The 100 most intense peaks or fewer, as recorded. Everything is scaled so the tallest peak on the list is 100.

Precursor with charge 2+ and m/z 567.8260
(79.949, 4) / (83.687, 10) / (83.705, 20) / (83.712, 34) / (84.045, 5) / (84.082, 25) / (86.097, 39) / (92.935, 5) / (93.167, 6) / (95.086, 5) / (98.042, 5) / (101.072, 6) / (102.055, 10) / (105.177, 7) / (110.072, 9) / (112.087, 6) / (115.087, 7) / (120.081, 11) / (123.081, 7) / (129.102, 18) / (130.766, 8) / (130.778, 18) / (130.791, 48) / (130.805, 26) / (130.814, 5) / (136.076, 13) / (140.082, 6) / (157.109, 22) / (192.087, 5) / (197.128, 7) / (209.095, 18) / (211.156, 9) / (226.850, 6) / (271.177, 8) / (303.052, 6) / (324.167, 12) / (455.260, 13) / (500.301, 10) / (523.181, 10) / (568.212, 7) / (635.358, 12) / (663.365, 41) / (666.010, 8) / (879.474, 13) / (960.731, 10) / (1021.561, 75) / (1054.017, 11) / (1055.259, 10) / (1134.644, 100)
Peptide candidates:
* RVMLYPSRI [good]
Chemical formula: C51H87N15O12S
Monoisotopic mass: 1133.6379 Da
Precursor mass error: -0.4 ppm
Source protein: Large ribosomal subunit protein eL33 (RPL35A, P18077)
Protein positions: 102-110
Taxon: Homo sapiens
Precursor neutral mass: 1133.637 Da
What each peak is: 86.097 = immonium L/I, 112.087 = immonium R-NH3, 136.076 = immonium Y, 271.177 = y(2)-NH3, 455.260 = y(4)-NH3, 500.301 = b(4), 635.358 = y(5), 663.365 = b(5), 879.474 = y(7), 1134.644 = precursor

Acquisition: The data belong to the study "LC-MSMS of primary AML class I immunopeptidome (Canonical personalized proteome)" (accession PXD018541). The sample was prepared from Homo sapiens. Conditions of this sample: material: leukemic blasts; clinical group: acute myeloid leukemia; extract: MHC class I peptides. The samples were not digested with a protease. The mass spectrometer used for acquisition was Q Exactive HF.